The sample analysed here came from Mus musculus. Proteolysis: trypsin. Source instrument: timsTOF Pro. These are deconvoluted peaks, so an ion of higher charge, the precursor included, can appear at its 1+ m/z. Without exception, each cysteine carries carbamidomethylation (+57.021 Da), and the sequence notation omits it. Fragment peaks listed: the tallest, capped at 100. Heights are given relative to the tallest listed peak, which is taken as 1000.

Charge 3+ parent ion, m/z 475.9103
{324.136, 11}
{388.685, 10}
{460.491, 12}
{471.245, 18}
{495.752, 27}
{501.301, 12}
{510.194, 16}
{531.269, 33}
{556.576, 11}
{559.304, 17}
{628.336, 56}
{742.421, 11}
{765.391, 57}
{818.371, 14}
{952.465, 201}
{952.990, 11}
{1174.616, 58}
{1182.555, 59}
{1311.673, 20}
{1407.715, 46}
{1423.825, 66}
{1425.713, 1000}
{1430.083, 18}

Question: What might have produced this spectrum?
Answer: GGHIAK[+86.0368]DCKEPK [fairly high]

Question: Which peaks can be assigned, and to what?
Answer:
| m/z | ion |
|---|---|
| 501.301 | y4+ |
| 388.685 | y6++ |
| 495.752 | y7++ |
| 531.269 | y8++ |
| 1174.616 | y9+ |
| 1311.673 | y10+ |
| 765.391 | b7+ |
| 1182.555 | b10+ |
| 1425.713 | p+ |